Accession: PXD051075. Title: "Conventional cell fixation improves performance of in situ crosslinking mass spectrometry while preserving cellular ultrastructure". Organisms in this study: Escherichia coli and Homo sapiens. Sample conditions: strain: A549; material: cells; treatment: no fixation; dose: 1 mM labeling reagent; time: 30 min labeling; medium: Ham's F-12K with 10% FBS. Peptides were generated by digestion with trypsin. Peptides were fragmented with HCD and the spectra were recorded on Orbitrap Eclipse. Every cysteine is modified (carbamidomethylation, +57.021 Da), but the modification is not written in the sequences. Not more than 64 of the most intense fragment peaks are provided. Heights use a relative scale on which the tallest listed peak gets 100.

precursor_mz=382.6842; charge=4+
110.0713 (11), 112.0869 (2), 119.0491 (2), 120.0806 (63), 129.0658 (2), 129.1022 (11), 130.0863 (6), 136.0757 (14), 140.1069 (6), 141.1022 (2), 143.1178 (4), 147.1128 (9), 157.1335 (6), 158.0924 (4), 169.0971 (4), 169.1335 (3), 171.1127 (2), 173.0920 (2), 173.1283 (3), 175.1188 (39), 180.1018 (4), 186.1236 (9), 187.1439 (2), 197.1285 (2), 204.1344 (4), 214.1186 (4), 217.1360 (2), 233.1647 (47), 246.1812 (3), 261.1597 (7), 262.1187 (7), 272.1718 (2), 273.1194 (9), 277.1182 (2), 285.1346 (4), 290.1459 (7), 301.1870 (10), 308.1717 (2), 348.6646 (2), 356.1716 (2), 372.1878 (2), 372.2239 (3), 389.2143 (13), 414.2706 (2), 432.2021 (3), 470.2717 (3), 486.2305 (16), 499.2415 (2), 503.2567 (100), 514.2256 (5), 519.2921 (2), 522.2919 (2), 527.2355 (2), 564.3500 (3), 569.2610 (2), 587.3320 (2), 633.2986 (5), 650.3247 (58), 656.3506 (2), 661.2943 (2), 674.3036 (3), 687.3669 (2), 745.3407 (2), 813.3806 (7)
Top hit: YATLEHPFHCPR
Confidence: 0.90
PTMs: only the fixed ones
Calculated mass: 1526.7089 Da
Error: -0.8 ppm
Intensity explained: 27%
Cleavages seen: 5 of 11
Precursor neutral mass: 1526.708 Da
Explained peaks: 110.07 -> H immonium, 112.09 -> R-17 immonium, 120.08 -> F immonium, 136.08 -> Y immonium, 158.09 -> y1-17, 175.12 -> y1, 272.17 -> y2, 285.13 -> y4(2+), 432.20 -> y3, 569.26 -> y4, 813.38 -> y6